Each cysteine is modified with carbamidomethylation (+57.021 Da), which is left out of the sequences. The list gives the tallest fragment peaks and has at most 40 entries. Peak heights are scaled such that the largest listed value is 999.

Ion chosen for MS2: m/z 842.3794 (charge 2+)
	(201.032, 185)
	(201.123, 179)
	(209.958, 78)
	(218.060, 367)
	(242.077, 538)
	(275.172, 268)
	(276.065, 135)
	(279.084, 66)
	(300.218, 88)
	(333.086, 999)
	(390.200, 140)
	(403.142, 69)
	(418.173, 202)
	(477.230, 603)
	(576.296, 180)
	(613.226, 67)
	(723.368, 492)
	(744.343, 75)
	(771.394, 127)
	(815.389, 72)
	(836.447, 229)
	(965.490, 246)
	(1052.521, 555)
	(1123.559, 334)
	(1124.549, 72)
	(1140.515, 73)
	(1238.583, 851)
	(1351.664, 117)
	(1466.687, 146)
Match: GCDIDASEIFVSDGAK (confidence 0.99)
Modifications: only the fixed ones | Molecular formula: C70H110N18O28S | Theoretical neutral mass: 1682.7458 Da | Precursor error: -0.9 ppm | Share of listed intensity explained: 78% | Source protein: LL-diaminopimelate aminotransferase (dapL, B1XKF6) | Position in protein: 94-109
Marked peaks: 201.12 = y2-NH3 | 218.06 = b2 | 275.17 = y3 | 276.07 = int. CD | 333.09 = b3 | 390.20 = y4 | 403.14 = int. DASE | 477.23 = y5 | 576.30 = y6 | 723.37 = y7 | 836.45 = y8 | 965.49 = y9 | 1052.52 = y10 | 1123.56 = y11 | 1238.58 = y12 | 1351.66 = y13 | 1466.69 = y14

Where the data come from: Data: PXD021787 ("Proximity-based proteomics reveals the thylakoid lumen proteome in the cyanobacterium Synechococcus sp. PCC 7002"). Species listed for the study: Synechococcus sp. and Picosynechococcus sp. PCC 7002. APEX2 proximity labelling was used to map the thylakoid lumen proteome of the cyanobacterium Synechococcus sp. PCC 7002. Biotinylated proteins from cells expressing lumen-targeted PsbU-APEX2 were compared with those from cells expressing cytoplasmic GFP-APEX2 (two independent samples each) by label-free proteomics. Experimental condition: strain: PCC 7002; material: cells; medium: A+ medium, 37 °C, continuous light; treatment: biotin-phenol 2.5 mM 30 min then H2O2 10 mM 1 min (APEX2 labelling); extract: streptavidin enrichment of biotinylated proteins, on-bead trypsin digest. Digestion: trypsin. Run on Q Exactive HF-X. Fragment m/z values are singly charged equivalents where a charge could be assigned, and as recorded otherwise.